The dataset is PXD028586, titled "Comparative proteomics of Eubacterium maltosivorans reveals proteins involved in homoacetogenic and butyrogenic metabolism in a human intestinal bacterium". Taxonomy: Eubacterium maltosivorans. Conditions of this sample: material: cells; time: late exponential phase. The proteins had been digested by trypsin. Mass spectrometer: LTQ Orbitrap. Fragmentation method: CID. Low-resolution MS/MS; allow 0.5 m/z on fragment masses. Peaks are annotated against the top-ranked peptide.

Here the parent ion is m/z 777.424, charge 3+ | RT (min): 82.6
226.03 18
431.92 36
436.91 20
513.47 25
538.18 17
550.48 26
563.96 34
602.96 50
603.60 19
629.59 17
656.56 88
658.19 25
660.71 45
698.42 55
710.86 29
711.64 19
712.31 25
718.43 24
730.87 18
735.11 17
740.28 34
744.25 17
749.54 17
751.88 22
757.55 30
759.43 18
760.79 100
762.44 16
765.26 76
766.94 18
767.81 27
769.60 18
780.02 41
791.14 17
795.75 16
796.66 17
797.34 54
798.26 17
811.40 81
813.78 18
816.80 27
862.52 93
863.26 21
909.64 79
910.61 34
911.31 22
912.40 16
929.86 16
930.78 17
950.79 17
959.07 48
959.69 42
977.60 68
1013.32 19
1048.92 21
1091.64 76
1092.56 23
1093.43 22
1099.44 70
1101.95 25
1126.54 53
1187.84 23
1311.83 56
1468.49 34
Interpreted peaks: 718.43: y(7); 862.52: y(9) +GS; 431.92: y(9)++; 977.60: y(10) +D; 1091.64: y(11) +N; 602.96: y(12)++ +L; 660.71: y(13)++ +D; 710.86: y(14)++ +T; 760.79: y(15)++ +V; 816.80: y(16)++ +I; 909.64: y(18)++ +NA; 959.07: y(19)++ +V; 513.47: b(5); 698.42: b(7) +NA; 811.40: b(8) +I; 1126.54: b(11) +VTD; 563.96: b(11)++; 735.11: b(14)++ +LND; 1048.92: b(21)++
Putative peptide: LGDKVNAIVTDLNDGSGSVKLSK
Certainty: 99%
Runners-up: none
PTMs: none
Calculated mass: 2329.2489 Da
Share of listed intensity explained: 44%
Source protein: 4-hydroxy-3-methylbut-2-enyl diphosphate reductase (ispH, A0A2A5TA71)
Location: 370-392
Precursor neutral mass: 2329.250 Da
Order not shown by the fragments: L1-K4, N6-A7, G15-S16, G17-L21, S22-K23